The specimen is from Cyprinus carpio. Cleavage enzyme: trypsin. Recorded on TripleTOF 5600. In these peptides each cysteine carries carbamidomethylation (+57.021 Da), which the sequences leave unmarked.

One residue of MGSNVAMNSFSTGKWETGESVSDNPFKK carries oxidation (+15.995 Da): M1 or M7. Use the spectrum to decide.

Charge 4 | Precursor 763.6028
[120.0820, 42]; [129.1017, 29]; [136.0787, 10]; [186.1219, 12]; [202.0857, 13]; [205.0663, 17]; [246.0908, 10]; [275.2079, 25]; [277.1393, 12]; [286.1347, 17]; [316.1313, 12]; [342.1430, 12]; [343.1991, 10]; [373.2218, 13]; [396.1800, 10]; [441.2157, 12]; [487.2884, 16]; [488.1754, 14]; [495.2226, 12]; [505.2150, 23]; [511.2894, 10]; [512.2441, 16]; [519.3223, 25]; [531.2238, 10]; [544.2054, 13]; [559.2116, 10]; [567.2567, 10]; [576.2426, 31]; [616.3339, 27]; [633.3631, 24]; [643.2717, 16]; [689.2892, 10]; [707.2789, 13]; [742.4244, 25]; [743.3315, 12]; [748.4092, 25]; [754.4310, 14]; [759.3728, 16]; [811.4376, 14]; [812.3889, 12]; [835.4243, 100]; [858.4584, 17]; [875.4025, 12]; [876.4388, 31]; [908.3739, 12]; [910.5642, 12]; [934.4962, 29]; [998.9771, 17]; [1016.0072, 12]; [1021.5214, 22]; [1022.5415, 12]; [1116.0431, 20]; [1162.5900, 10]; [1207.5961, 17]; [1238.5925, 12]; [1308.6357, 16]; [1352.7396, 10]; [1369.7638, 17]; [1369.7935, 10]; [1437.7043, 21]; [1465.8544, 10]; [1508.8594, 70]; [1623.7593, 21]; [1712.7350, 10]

It is M1, and not M7, that fits b2+ at 205.0663, b5+ at 505.2150 and b6+ at 576.2426. So it is M1: M(+15.99)GSNVAMNSFSTGKWETGESVSDNPFKK.

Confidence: 99%
Fragment matches: 835.4243 y7+; 120.0820 immonium F; 576.2426 b6+; 876.4388 y15++; 934.4962 y8+; 129.1017 y1-H2O+; 616.3339 y5-NH3+; 519.3223 y4+; 275.2079 y2+; 748.4092 y6+; 633.3631 y5+; 505.2150 b5+; 1021.5214 y9+; 1623.7593 y14+; 1437.7043 y13+; 1116.0431 y20++; 998.9771 y18++; 205.0663 b2+; 1207.5961 y11+; 512.2441 b6-CH4SO+; 1308.6357 y12+; 488.1754 b5-NH3+; 707.2789 b7+; 373.2218 internal PFK; 1238.5925 y22++; 186.1219 internal GK; 342.1430 b4-CH4SO+; 812.3889 y14++; 316.1313 internal WE; 908.3739 b9+; 246.0908 internal MN; 559.2116 b6-NH3+